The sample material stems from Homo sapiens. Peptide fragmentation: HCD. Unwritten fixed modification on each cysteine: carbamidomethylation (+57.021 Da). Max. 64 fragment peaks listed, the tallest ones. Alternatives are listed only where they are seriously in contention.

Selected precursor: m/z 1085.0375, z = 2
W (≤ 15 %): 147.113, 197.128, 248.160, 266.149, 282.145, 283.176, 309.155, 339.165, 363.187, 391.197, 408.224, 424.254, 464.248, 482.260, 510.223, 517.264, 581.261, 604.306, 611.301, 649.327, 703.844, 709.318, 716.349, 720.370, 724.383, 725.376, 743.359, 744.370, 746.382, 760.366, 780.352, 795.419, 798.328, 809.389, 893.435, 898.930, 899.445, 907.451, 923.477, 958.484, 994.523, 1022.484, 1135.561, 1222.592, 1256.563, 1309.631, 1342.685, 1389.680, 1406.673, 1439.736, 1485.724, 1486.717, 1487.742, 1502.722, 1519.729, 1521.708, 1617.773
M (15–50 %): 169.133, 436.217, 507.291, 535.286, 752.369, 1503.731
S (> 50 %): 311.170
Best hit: QNLPVNPPSSLEIAQAM[Oxidation]DTK
P(correct): 0.90
Elemental formula: C92H153N25O33S; Mass error: -8.2 ppm; Explained intensity: 80%; Cleavages seen: 16 of 19; Order taken from the database: Q1-L3, P4-V5
Interpreted peaks:
| m/z | ion |
|---|---|
| 147.113 | y1 |
| 169.133 | PV-28 internal |
| 197.128 | PV internal |
| 248.160 | y2 |
| 282.145 | PPS internal |
| 309.155 | NPP internal |
| 311.170 | PVN internal |
| 339.165 | b3-17 |
| 363.187 | y3 |
| 408.224 | PVNP internal |
| 424.254 | NLPV internal |
| 436.217 | b4-17 |
| 482.260 | PPSSL internal |
| 510.223 | y4 |
| 517.264 | y5-64 |
| 535.286 | b5-17 |
| 581.261 | y5 |
| 611.301 | PPSSLE internal |
| 649.327 | b6-17 |
| 703.844 | y13^2+ |
| 709.318 | y6 |
| 720.370 | y14-64^2+ |
| 743.359 | y14-18^2+ |
| 746.382 | b7-17 |
| 752.369 | y14^2+ |
| 780.352 | y7 |
| 809.389 | y15^2+ |
| 893.435 | y8 |
| 898.930 | y17-17^2+ |
| 907.451 | y17^2+ |
| 958.484 | y9-64 |
| 1022.484 | y9 |
| 1135.561 | y10 |
| 1222.592 | y11 |
| 1309.631 | y12 |
| 1342.685 | y13-64 |
| 1406.673 | y13 |
| 1439.736 | y14-64 |
| 1485.724 | y14-18 |
| 1486.717 | y14-17 |
| 1503.731 | y14 |
| 1617.773 | y15 |